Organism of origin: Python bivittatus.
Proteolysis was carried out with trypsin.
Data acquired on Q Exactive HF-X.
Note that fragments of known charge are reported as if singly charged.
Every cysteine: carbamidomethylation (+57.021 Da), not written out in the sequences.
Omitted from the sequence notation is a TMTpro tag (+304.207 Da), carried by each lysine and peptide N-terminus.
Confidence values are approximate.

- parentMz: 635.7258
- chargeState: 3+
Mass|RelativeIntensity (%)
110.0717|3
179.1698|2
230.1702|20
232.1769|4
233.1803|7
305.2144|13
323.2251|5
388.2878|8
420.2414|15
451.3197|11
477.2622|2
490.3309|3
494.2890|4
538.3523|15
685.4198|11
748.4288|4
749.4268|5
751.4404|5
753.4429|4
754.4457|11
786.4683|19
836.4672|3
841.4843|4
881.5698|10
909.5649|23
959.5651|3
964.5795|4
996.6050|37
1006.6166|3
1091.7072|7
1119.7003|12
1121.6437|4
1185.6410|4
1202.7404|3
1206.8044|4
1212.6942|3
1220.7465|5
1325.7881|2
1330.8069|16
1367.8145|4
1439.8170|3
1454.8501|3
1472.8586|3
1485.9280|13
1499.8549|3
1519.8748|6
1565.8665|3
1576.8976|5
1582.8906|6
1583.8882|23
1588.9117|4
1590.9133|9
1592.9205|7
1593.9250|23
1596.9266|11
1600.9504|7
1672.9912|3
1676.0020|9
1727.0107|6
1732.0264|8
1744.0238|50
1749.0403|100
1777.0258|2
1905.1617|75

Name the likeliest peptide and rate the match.
- DGKPITFSK (confidence 99%)

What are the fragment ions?
451.32: y1
538.35: y2
685.42: y3
786.47: y4
996.61: y6
1485.93: y8
420.24: b1
477.26: b2
909.56: b3
1006.62: b4
1119.70: b5
1220.75: b6
1367.81: b7
1454.85: b8
1202.74: b6-H2O
881.57: a3
1091.71: a5
1905.16: precursor
305.21: cleaved tag